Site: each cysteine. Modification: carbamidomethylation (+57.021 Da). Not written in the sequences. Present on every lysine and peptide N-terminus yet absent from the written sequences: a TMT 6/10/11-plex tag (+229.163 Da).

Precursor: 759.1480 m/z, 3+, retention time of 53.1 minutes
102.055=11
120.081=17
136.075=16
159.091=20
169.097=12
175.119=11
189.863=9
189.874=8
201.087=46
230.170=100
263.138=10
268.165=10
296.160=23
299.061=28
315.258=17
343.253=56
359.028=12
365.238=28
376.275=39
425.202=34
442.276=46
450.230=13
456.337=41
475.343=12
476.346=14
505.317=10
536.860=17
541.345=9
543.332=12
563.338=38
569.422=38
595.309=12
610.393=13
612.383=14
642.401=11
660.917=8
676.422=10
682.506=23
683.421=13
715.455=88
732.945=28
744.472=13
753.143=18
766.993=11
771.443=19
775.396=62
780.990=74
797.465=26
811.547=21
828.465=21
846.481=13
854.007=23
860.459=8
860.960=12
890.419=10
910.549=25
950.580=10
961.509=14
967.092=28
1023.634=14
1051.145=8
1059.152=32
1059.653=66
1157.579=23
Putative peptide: LLLIEGSTFKPLEK, probability 0.99
Mods: only the fixed ones
Calculated mass: 2274.4171 Da
Precursor mass error: +2.2 ppm
Bond coverage: 11 of 13
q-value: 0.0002
Identified fragments: 230.17: cleaved tag; 715.46: y4; 780.99: b10^2; 343.25: b1; 456.34: b2; 376.28: y1; 569.42: b3; 967.09: y13^2; 732.95: y9^2; 797.47: y10^2; 910.55: y12^2; 854.01: y11^2; 682.51: b4; 811.55: b5; 753.14: precursor-H2O^3; 536.86: y5^2; 120.08: immonium F; 315.26: a1; 610.39: y6^2; 102.06: immonium E; 505.32: y2; 950.58: b13^2; 660.92: y7^2
Likely interfering peptide: VVDVEGPM(ox)GWDYAAVPLGR, charge 3, m/z 759.39; its peaks: 175.12: y1; 442.28: y4; 541.35: y5; 543.33: b3; 612.38: y6; 642.40: b4; 683.42: y7; 771.44: b5; 828.47: b6; 846.48: y8; 961.51: y9

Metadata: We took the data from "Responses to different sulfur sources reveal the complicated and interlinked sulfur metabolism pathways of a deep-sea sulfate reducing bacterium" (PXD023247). Derived from Oceanidesulfovibrio marinus. The sample: run type: fraction series; strain: CS1; material: cells. Peptides were produced with trypsin as the protease. MS/MS on Q Exactive Plus, fragmentation by HCD.